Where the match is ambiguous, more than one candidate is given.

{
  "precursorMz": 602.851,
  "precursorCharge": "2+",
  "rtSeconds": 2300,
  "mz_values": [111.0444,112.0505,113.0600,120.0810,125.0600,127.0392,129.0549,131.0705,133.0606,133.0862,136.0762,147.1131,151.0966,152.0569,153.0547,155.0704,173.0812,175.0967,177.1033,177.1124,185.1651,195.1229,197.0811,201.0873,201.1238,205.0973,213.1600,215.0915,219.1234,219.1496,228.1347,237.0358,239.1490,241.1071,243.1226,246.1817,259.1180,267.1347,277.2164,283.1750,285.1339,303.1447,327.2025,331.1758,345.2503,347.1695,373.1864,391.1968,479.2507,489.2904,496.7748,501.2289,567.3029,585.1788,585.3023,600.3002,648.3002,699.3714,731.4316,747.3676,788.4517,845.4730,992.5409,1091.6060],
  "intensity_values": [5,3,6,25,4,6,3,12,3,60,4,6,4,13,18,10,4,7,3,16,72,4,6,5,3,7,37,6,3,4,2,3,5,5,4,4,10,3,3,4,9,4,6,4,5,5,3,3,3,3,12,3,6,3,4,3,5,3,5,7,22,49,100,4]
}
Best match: IVFGGGTEVVVK
P(correct): 99%
Mods: none
Molecular formula: C56H93N13O16
Matched intensity: 52%
Bonds covered: 8 of 11
Neutral mass: 1203.687 Da
Fragment ions: 147.1131 = y1, 246.1817 = y2, 345.2503 = y3, 731.4316 = y7, 788.4517 = y8, 845.4730 = y9, 992.5409 = y10, 496.7748 = y10++, 1091.6060 = y11, 213.1600 = b2, 185.1651 = a2, 177.1033 = int FG-CO, 205.0973 = int FG, 120.0810 = immonium F

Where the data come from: Derived from Mus musculus. Nuclear lysate anti-RUNX1 immunoprecipitation; chloroform/methanol cleanup, DTT/iodoacetamide, trypsin digestion, C18 cleanup; nano-LC C18 50 cm, 155 min gradient. enzyme=trypsin. Measured on Orbitrap Fusion Lumos (HCD).